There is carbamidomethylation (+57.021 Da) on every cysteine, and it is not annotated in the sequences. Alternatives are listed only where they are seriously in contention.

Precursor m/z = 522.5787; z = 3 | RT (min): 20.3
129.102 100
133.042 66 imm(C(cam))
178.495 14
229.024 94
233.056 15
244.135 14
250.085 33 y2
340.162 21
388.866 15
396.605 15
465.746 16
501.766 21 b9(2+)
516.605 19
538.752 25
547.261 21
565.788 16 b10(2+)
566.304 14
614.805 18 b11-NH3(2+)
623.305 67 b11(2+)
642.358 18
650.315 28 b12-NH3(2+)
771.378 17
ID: KELRGTESTQDACA
Assignment confidence: 0.90
Other contenders: none
Modifications: only the fixed ones
Chemical formula: C61H104N20O26S
Theoretical neutral mass: 1564.7151 Da
Precursor mass error: -0.6 ppm
Share of listed intensity explained: 37%
Bonds covered: 4 of 13
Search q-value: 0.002
Organism: Homo sapiens
Precursor neutral mass: 1564.714 Da

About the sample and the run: The sample originates from Homo sapiens. Recorded for this sample: material: frontal cortex; clinical group: Alzheimer's disease. Peptides were generated by digestion with Lys-N. MS2 spectra: HCD, acquired on Orbitrap Eclipse.